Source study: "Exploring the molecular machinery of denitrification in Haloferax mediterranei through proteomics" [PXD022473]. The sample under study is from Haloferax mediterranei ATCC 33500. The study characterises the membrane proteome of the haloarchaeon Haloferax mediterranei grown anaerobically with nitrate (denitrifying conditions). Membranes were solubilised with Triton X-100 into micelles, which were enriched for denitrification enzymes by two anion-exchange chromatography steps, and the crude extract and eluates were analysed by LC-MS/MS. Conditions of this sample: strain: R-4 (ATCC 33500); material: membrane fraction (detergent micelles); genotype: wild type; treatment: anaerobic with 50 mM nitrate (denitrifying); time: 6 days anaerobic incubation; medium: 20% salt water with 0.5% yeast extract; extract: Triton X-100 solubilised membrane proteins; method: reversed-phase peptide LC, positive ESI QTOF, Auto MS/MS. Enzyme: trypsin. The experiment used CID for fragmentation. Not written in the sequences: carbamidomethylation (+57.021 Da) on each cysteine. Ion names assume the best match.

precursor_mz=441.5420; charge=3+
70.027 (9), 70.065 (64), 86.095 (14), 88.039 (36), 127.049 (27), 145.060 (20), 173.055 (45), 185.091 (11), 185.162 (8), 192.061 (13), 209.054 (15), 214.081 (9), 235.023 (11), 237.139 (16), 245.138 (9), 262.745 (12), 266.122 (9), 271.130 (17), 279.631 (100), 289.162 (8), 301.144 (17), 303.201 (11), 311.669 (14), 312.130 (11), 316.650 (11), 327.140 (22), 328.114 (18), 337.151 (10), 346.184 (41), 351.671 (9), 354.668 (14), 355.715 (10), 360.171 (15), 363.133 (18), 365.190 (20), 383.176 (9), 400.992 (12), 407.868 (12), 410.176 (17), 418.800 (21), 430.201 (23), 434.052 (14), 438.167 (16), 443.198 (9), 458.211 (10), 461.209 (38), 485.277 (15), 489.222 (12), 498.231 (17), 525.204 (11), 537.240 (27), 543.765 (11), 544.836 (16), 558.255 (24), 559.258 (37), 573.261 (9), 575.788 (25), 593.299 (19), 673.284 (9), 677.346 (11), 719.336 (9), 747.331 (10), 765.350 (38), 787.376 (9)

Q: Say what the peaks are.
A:
m/z 70.065: P immonium
m/z 86.095: L/I immonium
m/z 88.039: D immonium
m/z 145.060: a(2)
m/z 173.055: b(2)
m/z 266.122: int GAH
m/z 279.631: y(5)++
m/z 289.162: y(2)
m/z 328.114: int DPD
m/z 337.151: y(6)++
m/z 346.184: y(3)
m/z 365.190: int GAHV
m/z 383.176: b(8)++
m/z 410.176: a(5)
m/z 438.167: b(5)
m/z 443.198: y(4)-H2O
m/z 461.209: y(4)
m/z 489.222: b(10)++
m/z 537.240: b(6)
m/z 558.255: y(5)
m/z 575.788: y(11)++
m/z 673.284: y(6)
m/z 747.331: b(8)-H2O
m/z 765.350: b(8)

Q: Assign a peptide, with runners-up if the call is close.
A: GDGAHVIDPDGNR, very high, 99%